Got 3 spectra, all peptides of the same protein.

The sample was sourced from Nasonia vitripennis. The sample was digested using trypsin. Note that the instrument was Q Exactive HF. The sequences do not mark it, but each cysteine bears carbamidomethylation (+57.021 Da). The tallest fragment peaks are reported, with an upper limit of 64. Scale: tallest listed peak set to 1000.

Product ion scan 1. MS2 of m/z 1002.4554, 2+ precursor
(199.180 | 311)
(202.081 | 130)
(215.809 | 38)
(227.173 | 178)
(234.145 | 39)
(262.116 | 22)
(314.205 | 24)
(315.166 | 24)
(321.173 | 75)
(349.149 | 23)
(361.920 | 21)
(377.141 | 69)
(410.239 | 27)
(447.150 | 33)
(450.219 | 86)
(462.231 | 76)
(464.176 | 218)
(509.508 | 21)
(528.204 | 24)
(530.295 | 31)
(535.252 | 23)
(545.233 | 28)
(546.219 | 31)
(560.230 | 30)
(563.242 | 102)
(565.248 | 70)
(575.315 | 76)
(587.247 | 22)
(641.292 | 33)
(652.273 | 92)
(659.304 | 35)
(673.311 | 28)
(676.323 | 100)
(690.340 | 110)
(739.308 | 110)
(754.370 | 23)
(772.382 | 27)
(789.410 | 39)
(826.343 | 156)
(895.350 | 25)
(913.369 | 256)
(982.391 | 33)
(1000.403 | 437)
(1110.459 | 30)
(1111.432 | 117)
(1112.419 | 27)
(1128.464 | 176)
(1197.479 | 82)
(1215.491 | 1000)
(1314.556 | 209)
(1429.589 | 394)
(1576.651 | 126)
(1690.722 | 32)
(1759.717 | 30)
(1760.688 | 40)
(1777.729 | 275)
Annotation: 234.145 (y2+ +SK) | 321.173 (y3+ +S) | 450.219 (y4+ +E) | 565.248 (y5+ +D) | 652.273 (y6+ +S) | 739.308 (y7+ +S) | 826.343 (y8+ +S) | 913.369 (y9+ +S) | 1000.403 (y10+ +S) | 1128.464 (y11+ +Q) | 1215.491 (y12+ +S) | 1314.556 (y13+ +V) | 1429.589 (y14+ +D) | 1576.651 (y15+ +F) | 1690.722 (y16+ +N) | 1777.729 (y17+ +S) | 227.173 (b2+ +II) | 314.205 (b3+ +S) | 575.315 (b5+ +NF) | 690.340 (b6+ +D) | 789.410 (b7+ +V) | 895.350 (y9-H2O+) | 982.391 (y10-H2O+) | 1110.459 (y11-H2O+) | 1111.432 (y11-NH3+) | 1197.479 (y12-H2O+) | 1759.717 (y17-H2O+) | 1760.688 (y17-NH3+) | 410.239 (b4-H2O+) | 673.311 (b6-NH3+) | 772.382 (b7-NH3+) | 199.180 (a2+) | 202.081 (int. SN) | 262.116 (int. NF) | 315.166 (int. ISN) | 349.149 (int. SNF) | 377.141 (int. NFD) | 462.231 (int. ISNF) | 464.176 (int. SNFD)
Interpretation: IISNFDVSQSSSSSDESSK (firm, 99%)

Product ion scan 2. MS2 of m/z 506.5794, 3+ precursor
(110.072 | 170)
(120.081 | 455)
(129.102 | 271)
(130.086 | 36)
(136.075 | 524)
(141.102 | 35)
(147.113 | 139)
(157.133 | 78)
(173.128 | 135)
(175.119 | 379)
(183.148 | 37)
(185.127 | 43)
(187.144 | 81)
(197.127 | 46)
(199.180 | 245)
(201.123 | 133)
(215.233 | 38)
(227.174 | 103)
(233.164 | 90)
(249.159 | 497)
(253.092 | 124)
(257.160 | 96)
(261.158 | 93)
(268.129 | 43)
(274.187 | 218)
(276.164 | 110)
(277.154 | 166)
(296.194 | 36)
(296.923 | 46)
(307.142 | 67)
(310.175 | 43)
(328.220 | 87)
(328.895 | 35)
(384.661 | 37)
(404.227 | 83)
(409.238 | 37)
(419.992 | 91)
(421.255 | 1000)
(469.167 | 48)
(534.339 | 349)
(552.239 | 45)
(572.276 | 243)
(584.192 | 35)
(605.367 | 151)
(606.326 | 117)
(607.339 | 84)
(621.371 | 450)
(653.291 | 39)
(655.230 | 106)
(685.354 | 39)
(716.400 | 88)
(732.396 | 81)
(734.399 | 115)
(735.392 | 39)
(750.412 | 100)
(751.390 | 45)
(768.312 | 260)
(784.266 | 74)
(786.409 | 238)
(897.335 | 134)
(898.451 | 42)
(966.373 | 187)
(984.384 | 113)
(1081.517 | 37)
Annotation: 175.119 (y1+ +R) | 274.187 (y2+ +V) | 421.255 (y3+ +F) | 534.339 (y4+ +L) | 621.371 (y5+ +S) | 750.412 (y6+ +E) | 1081.517 (y9+ +DTD) | 185.127 (b2+ +LA) | 552.239 (b5+ +DHD) | 653.291 (b6+ +T) | 768.312 (b7+ +D) | 384.661 (b7++) | 984.384 (b9+ +ES) | 257.160 (y2-NH3+) | 404.227 (y3-NH3+) | 732.396 (y6-H2O+) | 966.373 (b9-H2O+) | 157.133 (a2+) | 173.128 (int. SL-CO) | 201.123 (int. SL) | 233.164 (int. LF-CO) | 253.092 (int. DH) | 261.158 (int. LF) | 469.167 (int. DHDT) | 110.072 (H immonium) | 120.081 (F immonium)
Interpretation: LADHDTDESLFVR (firm, 99%)

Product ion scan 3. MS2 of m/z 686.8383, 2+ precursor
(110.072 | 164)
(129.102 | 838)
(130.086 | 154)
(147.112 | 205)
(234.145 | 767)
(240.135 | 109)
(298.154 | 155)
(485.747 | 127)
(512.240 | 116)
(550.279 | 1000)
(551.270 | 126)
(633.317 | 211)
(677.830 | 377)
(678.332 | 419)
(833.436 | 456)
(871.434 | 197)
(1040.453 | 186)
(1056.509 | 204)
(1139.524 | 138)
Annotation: 147.112 (y1+ +K) | 234.145 (y2+ +S) | 633.317 (y6+) | 833.436 (y8+ +SL) | 485.747 (y9++ +H) | 1040.453 (b10+) | 1139.524 (b11+ +V) | 129.102 (y1-H2O+) | 130.086 (y1-NH3+) | 677.830 (precursor-H2O++) | 678.332 (precursor-NH3++) | 110.072 (H immonium)
Interpretation: SSIDHSLGENVSK (firm, 99%)

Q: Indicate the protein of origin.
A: Uncharacterized protein (A0A7M7GBE6).

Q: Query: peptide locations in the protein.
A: SSIDHSLGENVSK (11-23), IISNFDVSQSSSSSDESSK (24-42), LADHDTDESLFVR (152-164).

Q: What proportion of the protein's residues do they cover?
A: The peptides cover 45 of the 284 residues, i.e. 16%.